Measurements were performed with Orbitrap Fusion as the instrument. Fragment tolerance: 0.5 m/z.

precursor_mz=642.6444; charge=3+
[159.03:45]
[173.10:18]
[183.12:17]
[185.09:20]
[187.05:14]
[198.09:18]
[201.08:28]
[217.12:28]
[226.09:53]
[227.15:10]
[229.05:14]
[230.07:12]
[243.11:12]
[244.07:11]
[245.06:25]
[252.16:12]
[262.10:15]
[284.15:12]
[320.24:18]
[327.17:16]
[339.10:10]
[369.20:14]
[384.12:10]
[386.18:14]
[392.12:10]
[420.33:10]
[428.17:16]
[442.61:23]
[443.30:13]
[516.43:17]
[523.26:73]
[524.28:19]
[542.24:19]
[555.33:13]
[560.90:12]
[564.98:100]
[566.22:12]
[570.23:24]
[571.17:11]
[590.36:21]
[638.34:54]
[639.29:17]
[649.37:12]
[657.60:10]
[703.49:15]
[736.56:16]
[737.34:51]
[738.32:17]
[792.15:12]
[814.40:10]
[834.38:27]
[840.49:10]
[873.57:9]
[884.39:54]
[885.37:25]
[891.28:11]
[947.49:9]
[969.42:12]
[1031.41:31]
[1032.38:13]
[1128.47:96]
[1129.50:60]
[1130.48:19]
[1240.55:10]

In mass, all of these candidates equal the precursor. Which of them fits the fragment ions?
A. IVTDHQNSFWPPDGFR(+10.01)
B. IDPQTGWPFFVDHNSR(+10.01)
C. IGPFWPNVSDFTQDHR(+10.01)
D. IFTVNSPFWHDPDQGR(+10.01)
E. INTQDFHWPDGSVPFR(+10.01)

IDPQTGWPFFVDHNSR(+10.01) (B). In terms of matched b and y ions, the counts are 8 for A, 17 for B, 2 for C, 3 for D and 4 for E.

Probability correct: 0.99
Explained peaks:
y1 185.09
y3 386.18
y4 523.26
y4^2 262.10
y5 638.34
y6 737.34
y7 884.39
y8 1031.41
y8^2 516.43
y9 1128.47
y9^2 564.98
b2 229.05
b5 555.33
y14-H2O^2 840.49
a2 201.08
y6^2 or y3-NH3 369.20
Imm-W 159.03
y4 iso1 524.28
y5 iso1 639.29
y6 iso1 738.32
y7 iso1 885.37
y8 iso1 1032.38
y9 iso1 1129.50